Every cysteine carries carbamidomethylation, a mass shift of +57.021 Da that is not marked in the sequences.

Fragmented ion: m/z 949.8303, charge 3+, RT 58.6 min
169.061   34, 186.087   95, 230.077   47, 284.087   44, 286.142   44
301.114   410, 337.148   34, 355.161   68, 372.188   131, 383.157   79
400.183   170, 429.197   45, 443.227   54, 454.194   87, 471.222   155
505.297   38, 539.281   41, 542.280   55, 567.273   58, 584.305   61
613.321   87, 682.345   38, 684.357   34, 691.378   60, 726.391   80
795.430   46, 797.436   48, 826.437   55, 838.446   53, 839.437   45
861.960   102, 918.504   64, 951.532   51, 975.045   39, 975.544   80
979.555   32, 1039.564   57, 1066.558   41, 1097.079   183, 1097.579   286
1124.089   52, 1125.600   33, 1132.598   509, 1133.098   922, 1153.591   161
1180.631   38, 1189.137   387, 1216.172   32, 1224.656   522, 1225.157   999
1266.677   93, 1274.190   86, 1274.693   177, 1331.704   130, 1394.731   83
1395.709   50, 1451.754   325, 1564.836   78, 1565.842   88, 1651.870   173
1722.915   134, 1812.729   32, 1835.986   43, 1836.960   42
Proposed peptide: ANDVAIADQ(deam)LLASIGQISDIFWETKK
ID confidence: 0.98
Molecular formula: C128H203N31O42
Intensity explained: 91%
Backbone bonds with an ion: 21 of 25
From protein: Superoxide dismutase [Ni] (sodN, A0A0D8FWJ3)
Protein positions: 178-203
Residues the ladder does not order: A1-N2, E23-K26
Peaks accounted for:
169.061   34 (b2-NH3), 186.087   95 (b2), 230.077   47 (int ND), 284.087   44 (b3-NH3), 286.142   44 (int DVA)
301.114   410 (b3), 337.148   34 (none), 355.161   68 (none), 372.188   131 (a4), 383.157   79 (b4-NH3)
400.183   170 (b4), 429.197   45 (int IADQ(deam)), 443.227   54 (a5), 454.194   87 (b5-NH3), 471.222   155 (b5)
505.297   38 (y4), 539.281   41 (none), 542.280   55 (none), 567.273   58 (b6-NH3), 584.305   61 (b6)
613.321   87 (none), 682.345   38 (none), 684.357   34 (none), 691.378   60 (y5), 726.391   80 (none)
795.430   46 (none), 797.436   48 (none), 826.437   55 (y14^2), 838.446   53 (y6), 839.437   45 (none)
861.960   102 (y15^2), 918.504   64 (y16^2), 951.532   51 (y7), 975.045   39 (y17^2), 975.544   80 (y17^2 iso1)
979.555   32 (none), 1039.564   57 (y18^2), 1066.558   41 (y8), 1097.079   183 (y19^2), 1097.579   286 (y19^2 iso1)
1124.089   52 (y20-NH3^2), 1125.600   33 (none), 1132.598   509 (y20^2), 1133.098   922 (y20^2 iso1), 1153.591   161 (y9)
1180.631   38 (y21-NH3^2), 1189.137   387 (y21^2), 1216.172   32 (none), 1224.656   522 (y22^2), 1225.157   999 (y22^2 iso1)
1266.677   93 (y10), 1274.190   86 (y23^2), 1274.693   177 (y23^2 iso1), 1331.704   130 (y24^2), 1394.731   83 (y11)
1395.709   50 (none), 1451.754   325 (y12), 1564.836   78 (y13), 1565.842   88 (y13 iso1), 1651.870   173 (y14)
1722.915   134 (y15), 1812.729   32 (none), 1835.986   43 (y16), 1836.960   42 (none)

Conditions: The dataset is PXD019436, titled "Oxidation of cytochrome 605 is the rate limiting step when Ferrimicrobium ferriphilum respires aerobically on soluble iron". In terms of species, the sample is from Ferrimicrobium acidiphilum DSM 19497. Conditions of this sample: strain: DSM 19497; material: cells. Protease used: trypsin. Fragment spectra were generated by HCD and measured on Orbitrap Fusion.